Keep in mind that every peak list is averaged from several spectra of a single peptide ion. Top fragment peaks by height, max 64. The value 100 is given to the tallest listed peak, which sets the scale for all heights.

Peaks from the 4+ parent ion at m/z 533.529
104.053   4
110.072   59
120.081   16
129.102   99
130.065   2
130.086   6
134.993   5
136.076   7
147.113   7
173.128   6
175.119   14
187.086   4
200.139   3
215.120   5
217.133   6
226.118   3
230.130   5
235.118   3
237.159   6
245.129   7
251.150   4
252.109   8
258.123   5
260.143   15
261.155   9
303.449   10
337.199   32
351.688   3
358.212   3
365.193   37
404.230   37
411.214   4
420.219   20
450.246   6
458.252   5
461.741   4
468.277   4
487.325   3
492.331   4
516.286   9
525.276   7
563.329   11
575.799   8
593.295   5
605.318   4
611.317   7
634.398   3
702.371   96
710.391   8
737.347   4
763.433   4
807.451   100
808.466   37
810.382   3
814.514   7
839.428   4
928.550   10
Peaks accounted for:
y1-H2O: 129.102
imm. H: 110.072
imm. F: 120.081
y2: 261.155
b10^2: 575.799
y1: 147.113
b11^2: 611.317
y1-NH3: 130.086
y6: 763.433
imm. M: 104.053
b8^2: 461.741
y10^2: 605.318
b4: 492.331
y4: 487.325
y5: 634.398
Proposed peptides:
  KIIHPM[+15.9949]GEIDAM[+15.9949]EFLINK | 0.99
PTMs: oxidation on M6 and oxidation on M12; Molecular formula: C95H155N23O28S2; Bond coverage: 9 of 17; Protein match: Transcription termination factor Rho (rho, P0AG30); Protein positions: 385-402

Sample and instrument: Sample source (organism): Escherichia coli. Fragmentation mode: HCD.